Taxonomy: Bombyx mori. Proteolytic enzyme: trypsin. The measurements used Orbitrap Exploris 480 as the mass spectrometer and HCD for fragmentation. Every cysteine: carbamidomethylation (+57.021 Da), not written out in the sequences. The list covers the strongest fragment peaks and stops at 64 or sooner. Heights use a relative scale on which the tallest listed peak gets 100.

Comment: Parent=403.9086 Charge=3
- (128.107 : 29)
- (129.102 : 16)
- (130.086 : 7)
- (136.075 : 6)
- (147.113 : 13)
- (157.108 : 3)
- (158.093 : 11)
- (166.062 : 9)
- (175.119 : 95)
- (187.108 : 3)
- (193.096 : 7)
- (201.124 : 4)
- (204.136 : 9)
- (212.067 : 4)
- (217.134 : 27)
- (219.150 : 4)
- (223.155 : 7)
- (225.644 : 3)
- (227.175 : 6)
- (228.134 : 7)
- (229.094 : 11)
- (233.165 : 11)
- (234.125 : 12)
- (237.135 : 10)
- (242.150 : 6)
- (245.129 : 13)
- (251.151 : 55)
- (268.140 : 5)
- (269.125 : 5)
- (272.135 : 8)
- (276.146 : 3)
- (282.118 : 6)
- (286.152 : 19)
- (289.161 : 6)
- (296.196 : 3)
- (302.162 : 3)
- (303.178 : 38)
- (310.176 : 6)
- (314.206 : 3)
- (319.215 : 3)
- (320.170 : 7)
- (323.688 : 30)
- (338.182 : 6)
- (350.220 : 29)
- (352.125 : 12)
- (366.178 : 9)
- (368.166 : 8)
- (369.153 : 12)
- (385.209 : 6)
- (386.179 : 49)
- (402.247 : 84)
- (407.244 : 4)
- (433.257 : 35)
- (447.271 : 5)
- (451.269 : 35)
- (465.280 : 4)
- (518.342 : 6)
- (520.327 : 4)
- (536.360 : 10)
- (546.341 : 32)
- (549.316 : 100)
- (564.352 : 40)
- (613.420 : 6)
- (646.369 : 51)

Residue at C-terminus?
Residue: arginine (R).

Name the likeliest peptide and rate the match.
LHVTLPFVQR 99%

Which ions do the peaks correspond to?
{"157.108": "y1-H2O", "158.093": "y1-NH3", "175.119": "y1", "201.124": "internal VT", "217.134": "b4-H2O++", "223.155": "a2", "228.134": "internal VQ", "237.135": "internal HV", "245.129": "internal PF", "251.151": "b2", "286.152": "y2-NH3", "296.196": "internal VTL-H2O", "303.178": "y2", "314.206": "internal VTL", "320.170": "internal HVT-H2O", "323.688": "y5++", "338.182": "internal HVT", "350.220": "b3", "402.247": "y3", "433.257": "b4-H2O", "451.269": "b4", "536.360": "a5", "546.341": "b5-H2O", "549.316": "y4", "564.352": "b5", "646.369": "y5"}

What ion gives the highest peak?
The ion at m/z 549.316 is y4, corresponding to the last 4 residues (FVQR), charge 1+.

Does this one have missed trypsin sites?
No.

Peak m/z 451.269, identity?
The ion b4 gives the peak at m/z 451.269; it corresponds to the first 4 residues (LHVT), charge 1+.

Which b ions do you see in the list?
b2, b3, b4 and b5.